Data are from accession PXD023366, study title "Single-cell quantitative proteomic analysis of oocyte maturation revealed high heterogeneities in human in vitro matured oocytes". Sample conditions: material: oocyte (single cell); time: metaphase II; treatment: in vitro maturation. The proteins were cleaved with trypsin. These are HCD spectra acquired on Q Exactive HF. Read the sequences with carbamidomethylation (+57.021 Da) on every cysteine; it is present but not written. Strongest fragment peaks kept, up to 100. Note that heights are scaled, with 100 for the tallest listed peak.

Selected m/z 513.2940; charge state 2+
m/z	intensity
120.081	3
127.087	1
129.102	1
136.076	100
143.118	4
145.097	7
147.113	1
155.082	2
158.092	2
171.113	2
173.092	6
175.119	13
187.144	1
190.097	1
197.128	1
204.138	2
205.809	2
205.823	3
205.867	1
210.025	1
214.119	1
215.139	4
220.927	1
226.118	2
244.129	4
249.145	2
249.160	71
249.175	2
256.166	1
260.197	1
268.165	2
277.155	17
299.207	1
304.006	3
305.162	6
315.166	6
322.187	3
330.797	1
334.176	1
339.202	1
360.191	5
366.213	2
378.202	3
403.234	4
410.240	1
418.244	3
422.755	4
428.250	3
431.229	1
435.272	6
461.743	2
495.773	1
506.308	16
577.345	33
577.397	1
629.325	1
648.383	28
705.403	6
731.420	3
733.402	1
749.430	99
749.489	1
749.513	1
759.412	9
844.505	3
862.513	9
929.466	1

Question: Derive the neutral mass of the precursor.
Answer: Neutral mass = 2 × (m/z − 1.00728) = 1024.573 Da.

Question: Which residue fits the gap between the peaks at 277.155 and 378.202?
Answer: The peaks are 101.047 apart, matching threonine (T) with residue mass 101.048.

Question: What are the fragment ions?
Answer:
ion	m/z
y1 +R	175.119
y2 +F	322.187
y3 +I	435.272
y4 +A	506.308
y5 +A	577.345
y6 +A	648.383
y7 +T	749.430
y8 +L	862.513
b2 +YL	277.155
b3 +T	378.202
y1-NH3	158.092
y2-NH3	305.162
y3-NH3	418.244
y7-H2O	731.420
y7-H2O++	366.213
y8-H2O	844.505
y8-H2O++	422.755
b3-H2O	360.191
b4-H2O	431.229
a2	249.160
TA-CO internal	145.097
TA-H2O internal	155.082
TA internal	173.092
LT-CO internal	187.144
LT-H2O internal	197.128
AAA internal	214.119
LT internal	215.139
TAA-H2O internal	226.118
TAA internal	244.129
AAI internal	256.166
TAAA internal	315.166
AAIF internal	403.234
imm(F)	120.081
imm(Y)	136.076

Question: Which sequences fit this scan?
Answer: YLTAAAIFR, 99%

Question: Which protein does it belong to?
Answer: Tubulin beta-8 chain (TUBB8, Q3ZCM7), residues 310 to 318.

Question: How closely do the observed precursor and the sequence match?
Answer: That is an error of +2.8 ppm, since the calculated m/z is 513.2926.

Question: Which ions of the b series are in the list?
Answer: b2 and b3.

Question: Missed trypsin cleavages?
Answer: None present.